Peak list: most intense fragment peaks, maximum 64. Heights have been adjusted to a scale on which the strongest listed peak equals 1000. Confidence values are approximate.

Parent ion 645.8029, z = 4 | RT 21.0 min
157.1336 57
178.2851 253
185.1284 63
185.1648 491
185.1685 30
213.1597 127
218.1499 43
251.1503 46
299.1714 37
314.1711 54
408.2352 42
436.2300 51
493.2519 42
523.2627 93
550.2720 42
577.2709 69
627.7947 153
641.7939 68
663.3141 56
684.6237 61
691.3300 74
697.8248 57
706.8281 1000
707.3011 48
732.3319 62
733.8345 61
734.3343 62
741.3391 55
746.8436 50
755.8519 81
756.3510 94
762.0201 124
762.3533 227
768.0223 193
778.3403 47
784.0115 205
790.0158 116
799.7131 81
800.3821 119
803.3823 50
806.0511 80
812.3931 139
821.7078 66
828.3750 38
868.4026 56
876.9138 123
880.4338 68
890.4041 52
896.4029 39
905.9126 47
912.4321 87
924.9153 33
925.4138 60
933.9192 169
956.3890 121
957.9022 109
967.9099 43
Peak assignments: 890.4041 [y16++]; 790.0158 [y21+++]; 213.1597 [b2]; 706.8281 [b12++]; 828.3750 [b15++]; 641.7939 [b11-NH3++]; 697.8248 [b12-H2O++]; 185.1648 [a2]
Peptide: LVM[+15.9949]EQSPHVMMIGEGAENFAFAR
Certainty: long shot
Alternative assignments: LVMEQSPHVM[+15.9949]MIGEGAENFAFAR (long shot); LVMEQSPHVMM[+15.9949]IGEGAENFAFAR (long shot)
Observed mass: 2579.182 Da

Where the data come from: Derived from Escherichia coli. Digest: trypsin. The instrument in this experiment was Orbitrap Fusion Lumos.